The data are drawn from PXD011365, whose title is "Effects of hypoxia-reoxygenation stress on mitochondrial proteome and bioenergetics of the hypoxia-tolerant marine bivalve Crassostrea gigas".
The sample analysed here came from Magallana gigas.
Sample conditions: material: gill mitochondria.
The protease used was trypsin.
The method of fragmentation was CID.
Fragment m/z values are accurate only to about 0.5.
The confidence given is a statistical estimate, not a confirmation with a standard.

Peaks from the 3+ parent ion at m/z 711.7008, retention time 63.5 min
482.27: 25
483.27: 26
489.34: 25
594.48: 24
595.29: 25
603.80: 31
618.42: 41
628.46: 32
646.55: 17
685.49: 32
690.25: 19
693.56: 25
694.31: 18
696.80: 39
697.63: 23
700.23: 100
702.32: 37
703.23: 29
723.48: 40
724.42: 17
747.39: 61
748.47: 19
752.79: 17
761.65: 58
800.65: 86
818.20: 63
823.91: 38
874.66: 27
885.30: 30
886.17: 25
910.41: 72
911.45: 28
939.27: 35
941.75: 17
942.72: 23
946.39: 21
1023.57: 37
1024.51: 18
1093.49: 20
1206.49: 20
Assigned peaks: 910.41 = y7+, 818.20 = y13++, 747.39 = y6+, 761.65 = y12++, 618.42 = y5+, 723.48 = b6-H2O+, 696.80 = y11++, 1023.57 = y8+, 939.27 = y15++, 911.45 = y7+ iso1, 874.66 = y14++, 595.29 = b5-NH3+, 482.27 = b4-NH3+, 489.34 = y4+, 594.48 = b5-H2O+, 748.47 = y6+ iso1, 694.31 = b11++, 1024.51 = y8+ iso1
Candidates, best first:
  QQELLEKLQLYEEENAR, probability 99%
Modifications: none | Elemental formula: C92H149N25O33 | Mass error: +2.6 ppm | Bond coverage: 10 of 16 | Stretches of unproven order: K7-Q9, E14-R17